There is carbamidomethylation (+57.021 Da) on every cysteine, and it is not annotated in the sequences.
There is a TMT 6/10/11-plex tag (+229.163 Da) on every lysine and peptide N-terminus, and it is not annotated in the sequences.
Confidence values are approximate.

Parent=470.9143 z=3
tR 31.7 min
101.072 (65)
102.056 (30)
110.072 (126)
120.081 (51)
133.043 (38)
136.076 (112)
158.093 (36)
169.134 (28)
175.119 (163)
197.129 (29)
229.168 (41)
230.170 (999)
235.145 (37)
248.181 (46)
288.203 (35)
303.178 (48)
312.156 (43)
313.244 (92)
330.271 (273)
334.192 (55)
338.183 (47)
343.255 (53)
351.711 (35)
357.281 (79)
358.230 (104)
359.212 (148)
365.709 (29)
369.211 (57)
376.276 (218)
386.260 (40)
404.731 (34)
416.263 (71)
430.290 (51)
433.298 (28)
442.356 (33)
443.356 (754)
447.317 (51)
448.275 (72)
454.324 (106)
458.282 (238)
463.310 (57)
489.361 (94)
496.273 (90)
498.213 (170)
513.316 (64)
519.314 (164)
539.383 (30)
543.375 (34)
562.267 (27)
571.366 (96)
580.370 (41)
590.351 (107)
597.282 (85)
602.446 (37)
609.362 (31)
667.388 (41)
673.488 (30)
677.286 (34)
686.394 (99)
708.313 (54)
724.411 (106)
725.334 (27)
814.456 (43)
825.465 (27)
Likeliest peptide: EVLDQVCYR
How sure: 99%
Other possibilities: none in contention
Molecular formula: C58[13C]4H100N15[15N]O19S | Explained intensity: 41% | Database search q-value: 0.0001 | From protein: Splicing factor 3A subunit 1 (Sf3a1, D3ZQM0) | Organism: Rattus norvegicus | Neutral mass: 1409.721 Da | Residues the ladder does not order: none
Ion assignments: 230.17 [intact tag], 458.28 [b2], 498.21 [y3], 175.12 [y1], 359.21 [b1], 136.08 [imm(Y)], 686.39 [b4], 571.37 [b3], 597.28 [y4], 101.07 [imm(Q)], 708.31 [y5-NH3], 430.29 [a2], 338.18 [y2], 814.46 [b5], 133.04 [imm(C(cam))], 158.09 [y1-NH3], 543.38 [a3], 102.06 [imm(E)], 725.33 [y5]

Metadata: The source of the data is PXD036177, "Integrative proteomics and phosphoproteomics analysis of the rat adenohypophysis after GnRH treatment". The sample was taken from Rattus norvegicus. Peptides were produced with trypsin as the protease. How were the spectra acquired? On Q Exactive HF, using HCD.